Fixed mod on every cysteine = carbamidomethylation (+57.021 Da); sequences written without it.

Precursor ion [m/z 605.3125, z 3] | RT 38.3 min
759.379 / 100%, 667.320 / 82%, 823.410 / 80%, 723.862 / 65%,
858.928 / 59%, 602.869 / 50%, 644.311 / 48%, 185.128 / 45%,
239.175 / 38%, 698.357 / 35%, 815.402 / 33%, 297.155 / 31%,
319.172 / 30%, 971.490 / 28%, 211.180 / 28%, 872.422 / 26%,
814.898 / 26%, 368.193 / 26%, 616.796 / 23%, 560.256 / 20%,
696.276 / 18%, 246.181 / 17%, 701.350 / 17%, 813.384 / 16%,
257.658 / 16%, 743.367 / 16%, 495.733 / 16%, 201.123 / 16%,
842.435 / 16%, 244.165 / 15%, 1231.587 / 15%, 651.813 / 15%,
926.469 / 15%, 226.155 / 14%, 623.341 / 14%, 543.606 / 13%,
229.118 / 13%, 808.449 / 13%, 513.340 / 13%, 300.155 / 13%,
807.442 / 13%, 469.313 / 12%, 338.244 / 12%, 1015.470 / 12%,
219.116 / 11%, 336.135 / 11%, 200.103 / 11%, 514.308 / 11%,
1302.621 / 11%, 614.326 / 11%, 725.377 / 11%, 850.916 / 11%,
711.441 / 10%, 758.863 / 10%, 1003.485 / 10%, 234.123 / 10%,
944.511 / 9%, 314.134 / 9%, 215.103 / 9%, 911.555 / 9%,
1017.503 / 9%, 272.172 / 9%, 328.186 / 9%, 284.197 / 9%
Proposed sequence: IALDVASSEFYKEDVK (90%)
Theoretical neutral mass: 1812.9145 Da | Precursor mass error: +0.6 ppm | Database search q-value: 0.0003 | Protein: Enolase (CTHT_0067300, G0SGR6) | Order not shown by the fragments: S7-D14, V15-K16
Ion assignments: b2 at 185.128, y2 at 246.181, y11²⁺ at 651.813, y12²⁺ at 701.350, y13²⁺ at 758.863, y14²⁺ at 815.402, y15²⁺ at 850.916, y10 at 1231.587, y11 at 1302.621

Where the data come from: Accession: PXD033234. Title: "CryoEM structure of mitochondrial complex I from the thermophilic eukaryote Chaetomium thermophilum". Taxon: Thermochaetoides thermophila. Experimental condition: material: purified mitochondrial complex I. The digestion used trypsin. Mass spectrometer Orbitrap Fusion Lumos, fragmentation HCD.